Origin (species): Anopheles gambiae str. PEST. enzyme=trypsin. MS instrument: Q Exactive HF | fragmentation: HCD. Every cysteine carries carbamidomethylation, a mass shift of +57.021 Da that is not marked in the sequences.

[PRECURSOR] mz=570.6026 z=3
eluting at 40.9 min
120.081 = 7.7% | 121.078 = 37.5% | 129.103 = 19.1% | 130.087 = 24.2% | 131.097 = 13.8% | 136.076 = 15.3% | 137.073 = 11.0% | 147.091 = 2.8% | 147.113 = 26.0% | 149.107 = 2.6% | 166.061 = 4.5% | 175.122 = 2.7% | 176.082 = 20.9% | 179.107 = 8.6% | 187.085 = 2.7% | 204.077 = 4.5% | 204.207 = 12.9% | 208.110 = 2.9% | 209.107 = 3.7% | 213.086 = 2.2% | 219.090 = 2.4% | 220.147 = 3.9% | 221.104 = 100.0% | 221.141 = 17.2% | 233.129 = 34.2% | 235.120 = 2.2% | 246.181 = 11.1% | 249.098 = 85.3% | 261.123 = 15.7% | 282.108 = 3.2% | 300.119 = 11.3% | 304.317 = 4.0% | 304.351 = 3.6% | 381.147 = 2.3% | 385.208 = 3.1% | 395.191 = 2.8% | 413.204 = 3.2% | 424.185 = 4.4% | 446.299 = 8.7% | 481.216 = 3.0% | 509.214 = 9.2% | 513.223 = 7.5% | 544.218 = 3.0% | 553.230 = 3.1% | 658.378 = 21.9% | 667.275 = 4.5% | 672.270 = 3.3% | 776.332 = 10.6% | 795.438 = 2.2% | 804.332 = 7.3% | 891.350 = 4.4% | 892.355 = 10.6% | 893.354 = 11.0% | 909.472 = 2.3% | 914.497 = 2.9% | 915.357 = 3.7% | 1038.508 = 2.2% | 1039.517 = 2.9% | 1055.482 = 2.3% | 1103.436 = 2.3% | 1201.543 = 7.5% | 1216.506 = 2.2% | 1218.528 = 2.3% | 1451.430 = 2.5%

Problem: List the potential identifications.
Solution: [-17.0265]-QHPYYENHPDSLVK
P(correct): 99%

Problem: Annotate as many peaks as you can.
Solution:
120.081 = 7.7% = n/a | 121.078 = 37.5% = n/a | 129.103 = 19.1% = y(1)-H2O | 130.087 = 24.2% = y(1)-NH3 | 131.097 = 13.8% = n/a | 136.076 = 15.3% = immonium Y | 137.073 = 11.0% = n/a | 147.091 = 2.8% = n/a | 147.113 = 26.0% = y(1) | 149.107 = 2.6% = n/a | 166.061 = 4.5% = n/a | 175.122 = 2.7% = n/a | 176.082 = 20.9% = n/a | 179.107 = 8.6% = n/a | 187.085 = 2.7% = n/a | 204.077 = 4.5% = n/a | 204.207 = 12.9% = n/a | 208.110 = 2.9% = n/a | 209.107 = 3.7% = n/a | 213.086 = 2.2% = internal-PD | 219.090 = 2.4% = n/a | 220.147 = 3.9% = n/a | 221.104 = 100.0% = a(2) | 221.141 = 17.2% = n/a | 233.129 = 34.2% = internal-PY-CO | 235.120 = 2.2% = internal-HP | 246.181 = 11.1% = y(2) | 249.098 = 85.3% = b(2) | 261.123 = 15.7% = internal-PY | 282.108 = 3.2% = internal-PDS-H2O | 300.119 = 11.3% = internal-PDS | 304.317 = 4.0% = n/a | 304.351 = 3.6% = n/a | 381.147 = 2.3% = n/a | 385.208 = 3.1% = n/a | 395.191 = 2.8% = n/a | 413.204 = 3.2% = internal-PDSL | 424.185 = 4.4% = internal-PYY | 446.299 = 8.7% = y(4) | 481.216 = 3.0% = a(4) | 509.214 = 9.2% = b(4) | 513.223 = 7.5% = n/a | 544.218 = 3.0% = internal-YENH | 553.230 = 3.1% = internal-PYYE | 658.378 = 21.9% = y(6) | 667.275 = 4.5% = b(11)-H2O 2+ | 672.270 = 3.3% = b(5) | 776.332 = 10.6% = n/a | 795.438 = 2.2% = y(7) | 804.332 = 7.3% = internal-PYYENH | 891.350 = 4.4% = n/a | 892.355 = 10.6% = n/a | 893.354 = 11.0% = n/a | 909.472 = 2.3% = y(8) | 914.497 = 2.9% = n/a | 915.357 = 3.7% = b(7) | 1038.508 = 2.2% = y(9) | 1039.517 = 2.9% = n/a | 1055.482 = 2.3% = n/a | 1103.436 = 2.3% = n/a | 1201.543 = 7.5% = n/a | 1216.506 = 2.2% = n/a | 1218.528 = 2.3% = n/a | 1451.430 = 2.5% = n/a